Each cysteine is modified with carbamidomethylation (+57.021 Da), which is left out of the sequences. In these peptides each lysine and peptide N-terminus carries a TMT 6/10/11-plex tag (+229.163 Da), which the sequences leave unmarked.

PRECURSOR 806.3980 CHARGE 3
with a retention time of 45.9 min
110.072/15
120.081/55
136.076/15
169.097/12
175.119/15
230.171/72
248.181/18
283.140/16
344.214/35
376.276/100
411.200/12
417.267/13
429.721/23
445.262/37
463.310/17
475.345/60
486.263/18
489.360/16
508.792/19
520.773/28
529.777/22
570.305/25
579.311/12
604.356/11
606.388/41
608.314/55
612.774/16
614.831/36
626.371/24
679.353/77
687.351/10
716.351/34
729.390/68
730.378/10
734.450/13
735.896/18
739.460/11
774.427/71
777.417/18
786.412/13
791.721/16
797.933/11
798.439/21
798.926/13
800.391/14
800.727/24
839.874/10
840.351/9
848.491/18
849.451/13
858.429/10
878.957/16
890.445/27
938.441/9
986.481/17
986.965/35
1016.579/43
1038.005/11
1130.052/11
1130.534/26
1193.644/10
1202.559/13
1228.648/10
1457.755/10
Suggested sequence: NTPPTMDTDGSYFLYSK plus a sodium ion in place of a proton (+21.982 Da), site not determined (confidence 0.90)
Precursor neutral mass: 2416.172 Da
What each peak is:
110.072/15 (none)
120.081/55 (imm(F))
136.076/15 (imm(Y))
169.097/12 (none)
175.119/15 (none)
230.171/72 (tag ion)
248.181/18 (none)
283.140/16 (none)
344.214/35 (b1)
376.276/100 (y1)
411.200/12 (none)
417.267/13 (a2)
429.721/23 (none)
445.262/37 (b2)
463.310/17 (y2)
475.345/60 (none)
486.263/18 (none)
489.360/16 (none)
508.792/19 (none)
520.773/28 (none)
529.777/22 (none)
570.305/25 (none)
579.311/12 (none)
604.356/11 (none)
606.388/41 (none)
608.314/55 (none)
612.774/16 (none)
614.831/36 (none)
626.371/24 (y3)
679.353/77 (none)
687.351/10 (none)
716.351/34 (y10²⁺)
729.390/68 (none)
730.378/10 (none)
734.450/13 (none)
735.896/18 (none)
739.460/11 (y4)
774.427/71 (none)
777.417/18 (none)
786.412/13 (none)
791.721/16 (none)
797.933/11 (none)
798.439/21 (none)
798.926/13 (none)
800.391/14 (prec-H2O³⁺)
800.727/24 (prec-NH3³⁺)
839.874/10 (none)
840.351/9 (none)
848.491/18 (none)
849.451/13 (none)
858.429/10 (none)
878.957/16 (none)
890.445/27 (none)
938.441/9 (y14²⁺)
986.481/17 (b7)
986.965/35 (y15²⁺)
1016.579/43 (none)
1038.005/11 (none)
1130.052/11 (none)
1130.534/26 (none)
1193.644/10 (y8)
1202.559/13 (none)
1228.648/10 (none)
1457.755/10 (none)

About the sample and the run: In terms of species, the sample is from Rattus norvegicus. Experimental condition: material: adenohypophysis; multiplexed conditions: negative control and GnRH (gonadorelin) treated. Protease: trypsin. Note that the data were acquired on Q Exactive HF with HCD fragmentation.